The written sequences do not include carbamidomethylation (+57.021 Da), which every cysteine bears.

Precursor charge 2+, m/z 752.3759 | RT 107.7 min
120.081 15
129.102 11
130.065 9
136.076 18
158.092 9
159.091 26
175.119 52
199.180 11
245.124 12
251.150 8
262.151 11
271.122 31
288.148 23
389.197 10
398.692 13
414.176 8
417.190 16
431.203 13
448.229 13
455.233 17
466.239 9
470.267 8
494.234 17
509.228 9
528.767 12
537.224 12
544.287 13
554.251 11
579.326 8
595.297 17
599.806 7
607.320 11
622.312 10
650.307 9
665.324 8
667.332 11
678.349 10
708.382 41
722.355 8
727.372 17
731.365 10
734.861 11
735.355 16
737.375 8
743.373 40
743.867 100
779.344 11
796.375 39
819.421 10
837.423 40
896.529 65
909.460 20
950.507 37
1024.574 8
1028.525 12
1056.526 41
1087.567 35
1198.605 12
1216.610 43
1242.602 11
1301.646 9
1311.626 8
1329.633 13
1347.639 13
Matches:
  MREHLELFWSR (prob. 90%)
Calculated monoisotopic mass: 1502.7453 Da | Error: -5.3 ppm | Measured neutral mass: 1502.737 Da | Residues whose order the peaks leave open: M1-R2
Peak identities: 120.081 [imm. F]; 158.092 [y1-NH3]; 159.091 [imm. W]; 175.119 [y1]; 245.124 [y2-NH3]; 251.150 [internal HL]; 262.151 [y2]; 271.122 [b2-NH3]; 288.148 [b2]; 389.197 [a3]; 398.692 [b6²⁺]; 417.190 [b3]; 431.203 [y3-NH3]; 448.229 [y3]; 455.233 [b7²⁺]; 528.767 [b8²⁺]; 537.224 [b4-NH3]; 544.287 [y8²⁺]; 554.251 [b4]; 595.297 [y4]; 599.806 [y9-H2O²⁺]; 650.307 [b5-NH3]; 665.324 [b10²⁺]; 667.332 [b5]; 678.349 [y10-NH3²⁺]; 708.382 [y5]; 743.373 [prec-H2O²⁺]; 743.867 [prec-NH3²⁺]; 779.344 [b6-NH3]; 796.375 [b6]; 819.421 [y6-H2O]; 837.423 [y6]; 909.460 [b7]; 950.507 [y7]; 1056.526 [b8]; 1087.567 [y8]; 1198.605 [y9-H2O]; 1216.610 [y9]; 1242.602 [b9]; 1301.646 [a10]; 1311.626 [b10-H2O]; 1329.633 [b10]

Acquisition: The sample material stems from Homo sapiens. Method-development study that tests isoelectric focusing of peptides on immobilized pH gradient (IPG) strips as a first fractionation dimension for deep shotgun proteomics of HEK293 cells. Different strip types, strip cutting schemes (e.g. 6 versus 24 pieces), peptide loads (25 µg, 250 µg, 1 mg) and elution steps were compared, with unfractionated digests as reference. Sample details: run type: fraction series; strain: HEK293; material: cells; dose: 250 µg peptide; fraction: 06. Proteins were cut into peptides with trypsin. MS2 fragmentation method: HCD.